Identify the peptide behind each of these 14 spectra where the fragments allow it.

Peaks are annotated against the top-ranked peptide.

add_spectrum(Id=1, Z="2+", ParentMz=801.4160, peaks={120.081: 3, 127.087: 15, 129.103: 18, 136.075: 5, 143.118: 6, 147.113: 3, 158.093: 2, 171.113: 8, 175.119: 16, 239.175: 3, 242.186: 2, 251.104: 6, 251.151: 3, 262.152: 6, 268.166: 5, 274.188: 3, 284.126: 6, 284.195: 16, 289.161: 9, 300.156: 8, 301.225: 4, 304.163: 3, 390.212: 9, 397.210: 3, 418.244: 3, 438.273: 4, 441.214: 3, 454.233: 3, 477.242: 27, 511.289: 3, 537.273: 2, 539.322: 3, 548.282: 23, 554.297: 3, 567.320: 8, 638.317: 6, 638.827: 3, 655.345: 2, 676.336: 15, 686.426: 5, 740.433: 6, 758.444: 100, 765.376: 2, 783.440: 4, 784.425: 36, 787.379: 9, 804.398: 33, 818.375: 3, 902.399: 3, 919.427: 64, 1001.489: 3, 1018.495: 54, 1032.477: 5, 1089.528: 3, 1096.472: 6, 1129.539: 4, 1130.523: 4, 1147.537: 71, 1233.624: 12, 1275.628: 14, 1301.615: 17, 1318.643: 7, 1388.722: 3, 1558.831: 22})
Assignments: 175.119 [y1] | 289.161 [y3] | 390.212 [y4] | 477.242 [y5] | 548.282 [y6] | 676.336 [y7] | 804.398 [y8] | 919.427 [y9] | 1018.495 [y10] | 1147.537 [y11] | 1318.643 [y12] | 171.113 [b2] | 284.195 [b3] | 158.093 [y1-NH3] | 787.379 [y8-NH3] | 902.399 [y9-NH3] | 1301.615 [y12-NH3] | 438.273 [b4-NH3] | 567.320 [b5-NH3] | 554.297 [b10-H2O 2+] | 143.118 [a2]
Possible peptides:
#1 GLIK(carb)EVDQQASTGGR (90%)

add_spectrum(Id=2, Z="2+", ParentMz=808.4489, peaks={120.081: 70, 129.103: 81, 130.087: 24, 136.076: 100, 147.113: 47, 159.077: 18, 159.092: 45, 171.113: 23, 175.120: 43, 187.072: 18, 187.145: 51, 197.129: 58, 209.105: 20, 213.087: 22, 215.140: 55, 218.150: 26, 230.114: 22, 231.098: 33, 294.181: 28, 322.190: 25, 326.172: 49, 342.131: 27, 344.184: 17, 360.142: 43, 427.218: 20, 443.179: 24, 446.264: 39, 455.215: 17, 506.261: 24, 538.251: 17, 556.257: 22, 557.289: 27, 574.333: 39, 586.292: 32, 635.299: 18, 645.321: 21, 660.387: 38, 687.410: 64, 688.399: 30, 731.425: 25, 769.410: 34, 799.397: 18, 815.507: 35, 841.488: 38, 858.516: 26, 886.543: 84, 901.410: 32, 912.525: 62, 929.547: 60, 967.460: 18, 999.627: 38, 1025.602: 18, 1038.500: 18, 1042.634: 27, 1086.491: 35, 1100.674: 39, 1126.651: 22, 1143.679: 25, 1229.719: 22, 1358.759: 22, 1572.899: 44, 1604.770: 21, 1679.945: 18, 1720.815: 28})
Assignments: 147.113 [y1] | 218.150 [y2] | 446.264 [y4] | 687.410 [y6] | 858.516 [y7] | 929.547 [y8] | 1042.634 [y9] | 1143.679 [y10] | 215.140 [b2] | 344.184 [b3] | 129.103 [y1-H2O] | 130.087 [y1-NH3] | 557.289 [y5-NH3] | 841.488 [y7-NH3] | 912.525 [y8-NH3] | 1025.602 [y9-NH3] | 1126.651 [y10-NH3] | 197.129 [b2-H2O] | 326.172 [b3-H2O] | 455.215 [b4-H2O] | 556.257 [b5-H2O] | 187.145 [a2] | 342.131 [internal TEE-H2O] | 360.142 [internal TEE]
Possible peptides:
#1 ITEETLAK(carb)LQDLAK (90%)

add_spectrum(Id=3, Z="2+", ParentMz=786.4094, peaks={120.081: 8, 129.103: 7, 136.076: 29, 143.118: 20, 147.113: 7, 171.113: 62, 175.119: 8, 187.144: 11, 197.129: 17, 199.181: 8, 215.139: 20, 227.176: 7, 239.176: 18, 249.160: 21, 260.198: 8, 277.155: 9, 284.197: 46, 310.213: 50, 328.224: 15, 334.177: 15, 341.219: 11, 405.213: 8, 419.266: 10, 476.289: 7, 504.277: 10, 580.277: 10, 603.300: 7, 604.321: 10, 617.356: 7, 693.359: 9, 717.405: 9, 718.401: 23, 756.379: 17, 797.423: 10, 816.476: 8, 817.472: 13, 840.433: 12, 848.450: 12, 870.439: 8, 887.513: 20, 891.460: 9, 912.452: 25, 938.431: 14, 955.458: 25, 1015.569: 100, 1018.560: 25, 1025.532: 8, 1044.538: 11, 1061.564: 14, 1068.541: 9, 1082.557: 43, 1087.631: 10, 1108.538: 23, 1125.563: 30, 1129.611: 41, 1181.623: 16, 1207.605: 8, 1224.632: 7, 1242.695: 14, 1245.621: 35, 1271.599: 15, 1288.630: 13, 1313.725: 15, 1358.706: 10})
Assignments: 147.113 [y1] | 580.277 [y4] | 693.359 [y5] | 840.433 [y6] | 955.458 [y7] | 1068.541 [y8] | 1125.563 [y9] | 1288.630 [y10] | 171.113 [b2] | 284.197 [b3] | 504.277 [b5] | 129.103 [y1-H2O] | 891.460 [y7-CH4SO] | 938.431 [y7-NH3] | 1061.564 [y9-CH4SO] | 1108.538 [y9-NH3] | 1224.632 [y10-CH4SO] | 1271.599 [y10-NH3] | 143.118 [a2] | 476.289 [a5] | 334.177 [internal LYG] | 405.213 [internal ALYG] | 120.081 [immonium F] | 136.076 [immonium Y]
Possible peptides:
#1 VALYGIDFLM(ox)K(carb)DK (90%)

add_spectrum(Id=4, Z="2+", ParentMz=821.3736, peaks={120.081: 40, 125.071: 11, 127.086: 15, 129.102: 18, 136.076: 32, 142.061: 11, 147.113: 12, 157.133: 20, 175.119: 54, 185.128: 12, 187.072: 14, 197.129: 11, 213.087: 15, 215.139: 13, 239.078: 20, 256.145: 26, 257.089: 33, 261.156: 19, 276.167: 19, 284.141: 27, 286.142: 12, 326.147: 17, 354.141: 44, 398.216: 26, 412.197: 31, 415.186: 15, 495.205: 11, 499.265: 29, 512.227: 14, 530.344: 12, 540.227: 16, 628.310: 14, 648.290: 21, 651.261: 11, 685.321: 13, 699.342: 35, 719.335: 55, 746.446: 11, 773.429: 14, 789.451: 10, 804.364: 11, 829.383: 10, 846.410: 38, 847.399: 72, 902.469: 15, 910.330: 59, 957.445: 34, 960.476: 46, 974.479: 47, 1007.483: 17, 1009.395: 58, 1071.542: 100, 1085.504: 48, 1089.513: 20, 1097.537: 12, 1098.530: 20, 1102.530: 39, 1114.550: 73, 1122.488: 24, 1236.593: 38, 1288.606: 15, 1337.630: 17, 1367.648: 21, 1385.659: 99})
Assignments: 147.113 [y1] | 261.156 [y2] | 398.216 [y3] | 499.265 [y4] | 628.310 [y5] | 699.342 [y6] | 846.410 [y7] | 974.479 [y8] | 1102.530 [y9] | 1288.606 [y10] | 1385.659 [y11] | 257.089 [b2] | 354.141 [b3] | 540.227 [b4] | 129.102 [y1-H2O] | 829.383 [y7-NH3] | 957.445 [y8-NH3] | 1085.504 [y9-NH3] | 1367.648 [y11-H2O] | 239.078 [b2-H2O] | 651.261 [b5-NH3] | 326.147 [a3] | 512.227 [a4] | 412.197 [internal PWQ] | 120.081 [immonium F]
Possible peptides:
#1 (fo)-NNPWQQFAETHNK (90%)

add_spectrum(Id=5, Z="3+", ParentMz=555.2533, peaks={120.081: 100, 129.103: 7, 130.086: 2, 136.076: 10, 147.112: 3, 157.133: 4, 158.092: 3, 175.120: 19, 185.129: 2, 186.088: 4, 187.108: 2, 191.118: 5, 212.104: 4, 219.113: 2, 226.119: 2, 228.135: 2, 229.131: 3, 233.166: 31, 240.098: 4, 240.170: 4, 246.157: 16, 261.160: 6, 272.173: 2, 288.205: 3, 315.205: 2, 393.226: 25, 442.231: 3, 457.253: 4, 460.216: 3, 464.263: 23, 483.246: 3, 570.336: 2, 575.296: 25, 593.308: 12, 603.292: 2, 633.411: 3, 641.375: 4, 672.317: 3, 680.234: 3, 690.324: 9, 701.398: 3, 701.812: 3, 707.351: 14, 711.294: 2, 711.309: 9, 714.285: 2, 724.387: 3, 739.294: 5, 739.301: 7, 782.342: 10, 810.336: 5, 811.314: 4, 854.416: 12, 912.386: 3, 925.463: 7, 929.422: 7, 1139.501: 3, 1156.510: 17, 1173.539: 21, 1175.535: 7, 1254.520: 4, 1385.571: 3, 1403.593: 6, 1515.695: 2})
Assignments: 175.120 [y1] | 246.157 [y2] | 393.226 [y3] | 464.263 [y4] | 593.308 [y5] | 707.351 [y6] | 854.416 [y7] | 925.463 [y8] | 1403.593 [y12] | 261.160 [b2] | 739.301 [b6] | 810.336 [b7] | 158.092 [y1-NH3] | 229.131 [y2-NH3] | 575.296 [y5-H2O] | 690.324 [y6-NH3] | 233.166 [a2] | 711.309 [a6] | 782.342 [a7] | 191.118 [internal AF-CO] | 219.113 [internal AF] | 226.119 [internal PQ] | 228.135 [internal LN] | 120.081 [immonium F]
Possible peptides:
#1 FLNDPQAFNEAFAR plus an aluminium ion in place of three protons (+23.958 Da), site not determined (90%)

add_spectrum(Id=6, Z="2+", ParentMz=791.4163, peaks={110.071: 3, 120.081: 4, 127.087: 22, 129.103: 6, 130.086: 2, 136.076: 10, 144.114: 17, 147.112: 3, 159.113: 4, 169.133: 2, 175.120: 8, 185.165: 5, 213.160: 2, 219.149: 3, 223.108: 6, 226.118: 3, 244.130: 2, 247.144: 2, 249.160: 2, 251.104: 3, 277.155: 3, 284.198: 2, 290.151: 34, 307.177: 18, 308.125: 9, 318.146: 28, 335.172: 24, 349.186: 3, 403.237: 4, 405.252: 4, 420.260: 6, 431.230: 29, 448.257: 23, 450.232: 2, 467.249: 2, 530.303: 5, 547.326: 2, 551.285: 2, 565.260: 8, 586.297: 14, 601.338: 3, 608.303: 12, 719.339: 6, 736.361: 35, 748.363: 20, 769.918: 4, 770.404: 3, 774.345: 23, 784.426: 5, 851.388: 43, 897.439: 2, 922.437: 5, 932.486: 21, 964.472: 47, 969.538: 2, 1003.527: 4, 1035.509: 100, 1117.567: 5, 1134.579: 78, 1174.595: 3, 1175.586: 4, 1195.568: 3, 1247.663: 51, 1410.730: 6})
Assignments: 175.120 [y1] | 349.186 [y3] | 450.232 [y4] | 551.285 [y5] | 608.303 [y6] | 736.361 [y7] | 851.388 [y8] | 964.472 [y9] | 1035.509 [y10] | 1134.579 [y11] | 1247.663 [y12] | 1410.730 [y13] | 335.172 [b2] | 448.257 [b3] | 547.326 [b4] | 719.339 [y7-NH3] | 318.146 [b2-NH3] | 431.230 [b3-NH3] | 530.303 [b4-NH3] | 601.338 [b5-NH3] | 144.114 [a1] | 307.177 [a2] | 420.260 [a3] | 185.165 [internal IV-CO] | 213.160 [internal IV] | 249.160 [internal YI-CO] | 277.155 [internal YI] | 284.198 [internal IVA] | 136.076 [immonium Y]
Possible peptides:
#1 K(carb)YIVALDQGTTSSR (85%)

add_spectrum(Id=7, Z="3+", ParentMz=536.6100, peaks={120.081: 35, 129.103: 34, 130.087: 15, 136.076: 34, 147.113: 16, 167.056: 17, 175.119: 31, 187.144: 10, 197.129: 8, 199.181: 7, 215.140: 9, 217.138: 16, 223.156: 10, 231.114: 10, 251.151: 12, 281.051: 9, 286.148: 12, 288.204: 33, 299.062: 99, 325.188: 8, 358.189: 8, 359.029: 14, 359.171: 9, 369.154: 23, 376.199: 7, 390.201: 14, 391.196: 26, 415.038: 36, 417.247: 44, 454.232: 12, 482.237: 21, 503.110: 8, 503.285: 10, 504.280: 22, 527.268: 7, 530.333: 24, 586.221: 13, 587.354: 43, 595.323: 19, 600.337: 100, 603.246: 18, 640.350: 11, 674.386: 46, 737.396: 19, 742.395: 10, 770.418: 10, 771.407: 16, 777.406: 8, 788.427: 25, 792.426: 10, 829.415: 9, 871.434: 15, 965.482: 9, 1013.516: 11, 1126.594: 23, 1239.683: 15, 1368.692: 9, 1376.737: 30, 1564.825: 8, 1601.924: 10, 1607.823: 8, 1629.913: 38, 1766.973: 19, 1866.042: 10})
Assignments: 147.113 [y1] | 390.201 [y3] | 503.285 [y4] | 600.337 [y5] | 737.396 [y6] | 1013.516 [y8] | 1126.594 [y9] | 1239.683 [y10] | 1376.737 [y11] | 369.154 [b3] | 482.237 [b4] | 595.323 [b5] | 742.395 [b6] | 871.434 [b7] | 129.103 [y1-H2O] | 130.087 [y1-NH3] | 1607.823 [precursor] | 325.188 [internal PLN] | 454.232 [internal PLNE] | 120.081 [immonium F]
Possible peptides:
#1 (carb)-STHILFEHPLNEK (75%)

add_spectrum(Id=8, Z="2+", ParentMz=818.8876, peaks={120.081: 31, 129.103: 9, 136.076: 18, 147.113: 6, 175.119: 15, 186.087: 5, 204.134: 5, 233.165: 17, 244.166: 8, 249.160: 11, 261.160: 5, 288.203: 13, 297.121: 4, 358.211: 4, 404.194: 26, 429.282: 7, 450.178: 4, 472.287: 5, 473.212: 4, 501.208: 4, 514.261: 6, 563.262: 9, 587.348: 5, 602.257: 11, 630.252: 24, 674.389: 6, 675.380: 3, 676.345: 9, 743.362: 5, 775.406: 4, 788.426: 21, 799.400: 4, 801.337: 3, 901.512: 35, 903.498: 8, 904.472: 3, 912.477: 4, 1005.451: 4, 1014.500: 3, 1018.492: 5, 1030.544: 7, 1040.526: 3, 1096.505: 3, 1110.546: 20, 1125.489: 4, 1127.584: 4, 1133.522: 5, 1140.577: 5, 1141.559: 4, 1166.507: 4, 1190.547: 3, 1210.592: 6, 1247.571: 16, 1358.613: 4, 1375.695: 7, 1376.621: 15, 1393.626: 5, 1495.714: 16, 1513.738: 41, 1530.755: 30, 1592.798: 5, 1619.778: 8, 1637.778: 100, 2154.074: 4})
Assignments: 175.119 [y1] | 450.178 [y3] | 563.262 [y4] | 676.345 [y5] | 1018.492 [y8] | 1133.522 [y9] | 1190.547 [y10] | 1247.571 [y11] | 1376.621 [y12] | 261.160 [b2] | 1358.613 [y12-H2O] | 233.165 [a2] | 120.081 [immonium F]
Possible peptides:
#1 FIEGGN(deam)DQVILC(cam)DR (95%)

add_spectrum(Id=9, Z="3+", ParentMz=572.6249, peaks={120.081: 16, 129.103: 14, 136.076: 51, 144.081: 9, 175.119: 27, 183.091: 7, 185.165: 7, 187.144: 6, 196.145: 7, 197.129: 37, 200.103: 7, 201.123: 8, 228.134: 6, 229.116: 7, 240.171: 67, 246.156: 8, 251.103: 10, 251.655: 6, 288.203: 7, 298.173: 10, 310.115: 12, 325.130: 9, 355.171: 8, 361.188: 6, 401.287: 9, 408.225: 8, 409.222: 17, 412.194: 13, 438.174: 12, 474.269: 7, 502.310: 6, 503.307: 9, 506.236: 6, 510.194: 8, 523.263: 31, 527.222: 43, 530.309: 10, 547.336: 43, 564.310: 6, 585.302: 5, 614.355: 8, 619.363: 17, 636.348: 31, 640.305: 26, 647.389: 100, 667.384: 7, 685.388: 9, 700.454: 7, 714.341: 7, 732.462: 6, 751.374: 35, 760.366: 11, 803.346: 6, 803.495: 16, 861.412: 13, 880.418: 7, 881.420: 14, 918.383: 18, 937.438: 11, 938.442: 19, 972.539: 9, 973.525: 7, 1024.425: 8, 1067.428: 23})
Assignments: 355.171 [y3] | 412.194 [y4] | 527.222 [y5] | 640.305 [y6] | 918.383 [y8] | 751.374 [y14 2+] | 614.355 [b6] | 685.388 [b7] | 200.103 [y2-H2O] | 510.194 [y5-NH3] | 197.129 [b2-H2O] | 298.173 [b3-H2O] | 667.384 [b7-H2O] | 187.144 [a2] | 310.115 [internal N(deam)GH] | 438.174 [internal N(deam)GHQ] | 136.076 [immonium Y]
Possible peptides:
#1 ITTVQAAIDYIN(deam)GHQA (99%)

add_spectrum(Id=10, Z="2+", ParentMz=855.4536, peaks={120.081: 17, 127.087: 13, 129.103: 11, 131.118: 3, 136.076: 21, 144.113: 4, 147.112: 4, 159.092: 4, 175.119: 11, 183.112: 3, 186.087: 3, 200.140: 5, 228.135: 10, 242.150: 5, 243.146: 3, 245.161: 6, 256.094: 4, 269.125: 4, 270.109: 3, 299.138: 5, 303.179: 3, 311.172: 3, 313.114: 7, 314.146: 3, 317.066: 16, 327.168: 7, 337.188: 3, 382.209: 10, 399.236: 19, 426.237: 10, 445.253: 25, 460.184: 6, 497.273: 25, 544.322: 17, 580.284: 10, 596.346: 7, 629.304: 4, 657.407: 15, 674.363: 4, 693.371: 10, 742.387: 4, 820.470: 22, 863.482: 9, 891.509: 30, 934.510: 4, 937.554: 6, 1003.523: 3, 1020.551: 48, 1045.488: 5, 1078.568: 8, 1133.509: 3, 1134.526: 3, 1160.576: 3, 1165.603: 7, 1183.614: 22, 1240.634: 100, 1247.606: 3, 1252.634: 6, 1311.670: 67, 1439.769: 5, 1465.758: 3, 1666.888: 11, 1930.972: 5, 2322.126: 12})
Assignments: 175.119 [y1] | 445.253 [y5] | 544.322 [y6] | 657.407 [y7] | 820.470 [y8] | 891.509 [y9] | 1020.551 [y10] | 1183.614 [y11] | 1240.634 [y12] | 1311.670 [y13] | 228.135 [b2] | 399.236 [b3] | 1003.523 [y10-NH3] | 1165.603 [y11-H2O] | 1465.758 [y14-NH3] | 382.209 [b3-NH3] | 200.140 [a2] | 243.146 [internal K(carb)A] | 136.076 [immonium Y]
Possible peptides:
#1 LNK(carb)AGYEAYLVGGGVR (90%)

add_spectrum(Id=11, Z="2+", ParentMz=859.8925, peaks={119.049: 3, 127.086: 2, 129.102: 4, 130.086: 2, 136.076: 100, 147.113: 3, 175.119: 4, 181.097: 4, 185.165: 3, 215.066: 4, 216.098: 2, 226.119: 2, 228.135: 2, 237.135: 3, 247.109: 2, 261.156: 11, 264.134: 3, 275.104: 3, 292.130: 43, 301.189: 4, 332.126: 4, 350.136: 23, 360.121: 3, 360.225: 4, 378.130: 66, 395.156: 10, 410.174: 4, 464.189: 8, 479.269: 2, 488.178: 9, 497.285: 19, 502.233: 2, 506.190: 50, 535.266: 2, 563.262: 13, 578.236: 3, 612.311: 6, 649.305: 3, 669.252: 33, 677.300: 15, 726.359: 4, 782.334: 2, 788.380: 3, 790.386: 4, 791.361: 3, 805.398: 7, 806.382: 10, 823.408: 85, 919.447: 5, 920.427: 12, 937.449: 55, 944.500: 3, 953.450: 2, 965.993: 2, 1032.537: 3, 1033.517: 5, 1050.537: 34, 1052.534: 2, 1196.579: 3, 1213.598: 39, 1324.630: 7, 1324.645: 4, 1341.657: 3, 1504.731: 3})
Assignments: 147.113 [y1] | 261.156 [y2] | 360.225 [y3] | 497.285 [y4] | 612.311 [y5] | 726.359 [y6] | 823.408 [y7] | 937.449 [y8] | 1050.537 [y9] | 1213.598 [y10] | 1341.657 [y11] | 1504.731 [y12] | 215.066 [b2] | 378.130 [b3] | 506.190 [b4] | 669.252 [b5] | 782.334 [b6] | 129.102 [y1-H2O] | 130.086 [y1-NH3] | 805.398 [y7-H2O] | 806.382 [y7-NH3] | 919.447 [y8-H2O] | 920.427 [y8-NH3] | 1033.517 [y9-NH3] | 1196.579 [y10-NH3] | 1324.630 [y11-NH3] | 360.121 [b3-H2O] | 488.178 [b4-H2O] | 350.136 [a3] | 228.135 [internal LN] | 237.135 [internal HV] | 264.134 [internal YQ-CO] | 292.130 [internal YQ] | 464.189 [internal PNDH] | 563.262 [internal PNDHV] | 677.300 [internal PNDHVN] | 136.076 [immonium Y]
Possible peptides:
#1 (fo)-GEYQYLNPNDHVNK (90%)

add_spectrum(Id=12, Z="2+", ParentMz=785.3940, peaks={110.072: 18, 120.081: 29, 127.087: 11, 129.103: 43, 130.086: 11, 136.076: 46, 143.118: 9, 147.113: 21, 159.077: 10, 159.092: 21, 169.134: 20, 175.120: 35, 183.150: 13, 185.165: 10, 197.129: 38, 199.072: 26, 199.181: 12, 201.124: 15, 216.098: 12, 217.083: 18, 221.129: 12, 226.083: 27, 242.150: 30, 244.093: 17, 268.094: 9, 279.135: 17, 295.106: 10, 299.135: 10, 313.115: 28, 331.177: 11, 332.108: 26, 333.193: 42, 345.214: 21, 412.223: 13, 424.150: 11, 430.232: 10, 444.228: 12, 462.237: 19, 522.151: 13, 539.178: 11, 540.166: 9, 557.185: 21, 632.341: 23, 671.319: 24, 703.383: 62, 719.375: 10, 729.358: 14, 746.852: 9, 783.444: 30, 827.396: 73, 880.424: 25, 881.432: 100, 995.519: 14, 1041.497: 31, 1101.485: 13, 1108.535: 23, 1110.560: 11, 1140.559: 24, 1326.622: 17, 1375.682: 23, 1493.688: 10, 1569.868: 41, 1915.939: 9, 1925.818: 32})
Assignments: 147.113 [y1] | 827.396 [y7] | 1041.497 [y9] | 1140.559 [y10] | 159.077 [b2] | 430.232 [b5] | 129.103 [y1-H2O] | 130.086 [y1-NH3] | 299.135 [b4-H2O] | 412.223 [b5-H2O] | 120.081 [immonium F] | 136.076 [immonium Y]
Possible peptides:
#1 SATGLVVDPYFS(fo)GTK (25%)
#2 SATGLVVDPYFSGT(fo)K (10%)
Positional isomers that this scan does not fully resolve.

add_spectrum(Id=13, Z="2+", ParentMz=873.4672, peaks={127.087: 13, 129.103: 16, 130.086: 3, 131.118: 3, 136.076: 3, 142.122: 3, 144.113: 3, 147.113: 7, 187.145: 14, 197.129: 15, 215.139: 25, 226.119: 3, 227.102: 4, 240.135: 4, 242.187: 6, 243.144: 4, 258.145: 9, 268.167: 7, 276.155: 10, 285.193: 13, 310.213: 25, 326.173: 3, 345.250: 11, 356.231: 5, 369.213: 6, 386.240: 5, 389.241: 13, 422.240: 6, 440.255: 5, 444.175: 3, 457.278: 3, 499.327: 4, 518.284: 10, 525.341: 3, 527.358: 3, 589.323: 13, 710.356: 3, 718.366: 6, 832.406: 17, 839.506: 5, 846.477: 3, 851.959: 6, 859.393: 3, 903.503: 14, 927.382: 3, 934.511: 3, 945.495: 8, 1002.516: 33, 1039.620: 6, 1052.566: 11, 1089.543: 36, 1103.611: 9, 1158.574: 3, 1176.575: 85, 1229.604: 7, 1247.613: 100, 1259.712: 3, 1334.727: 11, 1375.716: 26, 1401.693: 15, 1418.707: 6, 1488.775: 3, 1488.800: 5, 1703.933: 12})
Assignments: 147.113 [y1] | 276.155 [y2] | 389.241 [y3] | 518.284 [y4] | 589.323 [y5] | 718.366 [y6] | 832.406 [y7] | 945.495 [y8] | 1002.516 [y9] | 1089.543 [y10] | 1176.575 [y11] | 1247.613 [y12] | 1418.707 [y13] | 215.139 [b2] | 499.327 [b4] | 129.103 [y1-H2O] | 130.086 [y1-NH3] | 258.145 [y2-H2O] | 1158.574 [y11-H2O] | 1229.604 [y12-H2O] | 1401.693 [y13-NH3] | 197.129 [b2-H2O] | 310.213 [b3-H2O] | 187.145 [a2] | 243.144 [internal K(carb)A] | 285.193 [internal IK(carb)] | 356.231 [internal IK(carb)A] | 386.240 [internal TIK(carb)] | 444.175 [internal NEAE] | 457.278 [internal TIK(carb)A]
Possible peptides:
#1 ITIK(carb)ASSGLNEAEIEK (90%)

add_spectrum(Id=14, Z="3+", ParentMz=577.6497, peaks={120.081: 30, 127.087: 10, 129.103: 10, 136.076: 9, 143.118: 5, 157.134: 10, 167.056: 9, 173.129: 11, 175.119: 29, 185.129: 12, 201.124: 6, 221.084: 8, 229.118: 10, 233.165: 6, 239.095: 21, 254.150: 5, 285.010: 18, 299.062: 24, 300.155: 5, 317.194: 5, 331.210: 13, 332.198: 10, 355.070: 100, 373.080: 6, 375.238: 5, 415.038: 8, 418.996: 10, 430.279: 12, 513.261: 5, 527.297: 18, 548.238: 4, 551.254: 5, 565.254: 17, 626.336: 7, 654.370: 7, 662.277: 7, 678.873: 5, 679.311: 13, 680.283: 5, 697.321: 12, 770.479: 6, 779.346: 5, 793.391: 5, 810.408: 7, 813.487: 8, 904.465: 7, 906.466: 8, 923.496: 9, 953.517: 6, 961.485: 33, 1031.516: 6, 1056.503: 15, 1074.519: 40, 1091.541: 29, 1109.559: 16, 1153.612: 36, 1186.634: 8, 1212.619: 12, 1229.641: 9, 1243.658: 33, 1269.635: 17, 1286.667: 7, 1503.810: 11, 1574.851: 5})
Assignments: 175.119 [y1] | 317.194 [y3] | 430.279 [y4] | 654.370 [y6] | 904.465 [y8] | 961.485 [y9] | 1229.641 [y11] | 1286.667 [y12] | 185.129 [b2] | 332.198 [b3] | 1212.619 [y11-NH3] | 1269.635 [y12-NH3] | 157.134 [a2] | 120.081 [immonium F] | 136.076 [immonium Y]
Possible peptides:
#1 IAFLGPK(carb)GSYSHLAAR (75%)

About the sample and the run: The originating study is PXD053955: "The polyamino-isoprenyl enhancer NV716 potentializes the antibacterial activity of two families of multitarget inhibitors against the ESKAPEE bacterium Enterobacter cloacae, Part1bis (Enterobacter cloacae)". The material is from Enterobacter cloacae. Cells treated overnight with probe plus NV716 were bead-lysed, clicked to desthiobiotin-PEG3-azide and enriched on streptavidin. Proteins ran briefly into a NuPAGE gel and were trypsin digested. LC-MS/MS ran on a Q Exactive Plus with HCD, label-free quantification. Digestion was done with trypsin. Spectrometer: Q Exactive Plus. Charge deconvolution was applied to those fragments whose charge was readable.